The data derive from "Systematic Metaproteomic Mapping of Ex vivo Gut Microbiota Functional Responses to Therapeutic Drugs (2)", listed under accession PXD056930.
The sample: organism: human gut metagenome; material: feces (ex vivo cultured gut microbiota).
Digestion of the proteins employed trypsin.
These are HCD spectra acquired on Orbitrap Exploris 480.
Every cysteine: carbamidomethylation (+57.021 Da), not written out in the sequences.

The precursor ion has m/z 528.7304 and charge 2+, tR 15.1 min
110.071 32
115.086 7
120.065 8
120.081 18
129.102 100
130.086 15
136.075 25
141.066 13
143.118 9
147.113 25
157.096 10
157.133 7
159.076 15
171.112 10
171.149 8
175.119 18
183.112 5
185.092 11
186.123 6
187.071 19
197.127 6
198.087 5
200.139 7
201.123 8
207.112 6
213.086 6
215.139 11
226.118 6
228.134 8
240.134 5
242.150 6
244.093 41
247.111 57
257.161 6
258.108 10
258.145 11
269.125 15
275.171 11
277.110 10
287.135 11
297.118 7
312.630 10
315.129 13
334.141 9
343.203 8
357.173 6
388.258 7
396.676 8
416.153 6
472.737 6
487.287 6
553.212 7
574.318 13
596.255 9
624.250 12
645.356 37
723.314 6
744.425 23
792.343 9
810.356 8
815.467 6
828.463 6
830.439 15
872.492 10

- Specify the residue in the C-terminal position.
  Methionine (M).

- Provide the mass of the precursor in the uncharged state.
  Result 1055.446 Da; calc: (m/z − 1.00728) × 2.

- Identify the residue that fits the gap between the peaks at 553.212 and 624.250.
  A residue mass of 71.037, that of alanine (A), matches the observed gap of 71.038.

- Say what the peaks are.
  247.111 [y2] | 110.071 [Imm-H] | 136.075 [Imm-Y] | 624.250 [b5] | 258.145 [internal AVS] | 277.110 [b4++] | 312.630 [b5++] | 334.141 [y3] | 792.343 [b7-H2O] | 596.255 [a5] | 810.356 [b7] | 396.676 [b7-H2O++] | 553.212 [b4] | 723.314 [b6] | 416.153 [b3] | 240.134 [internal AVS-H2O]

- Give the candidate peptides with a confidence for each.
  HYDHAVSPM
Confidence: 0.95
Could also be: n/a

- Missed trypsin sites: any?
  None were missed.

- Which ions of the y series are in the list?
  y2 and y3.

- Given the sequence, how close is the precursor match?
  The computed m/z is 528.7320; the error is therefore -3.0 ppm.

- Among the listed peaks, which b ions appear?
  b3, b4, b5, b6 and b7.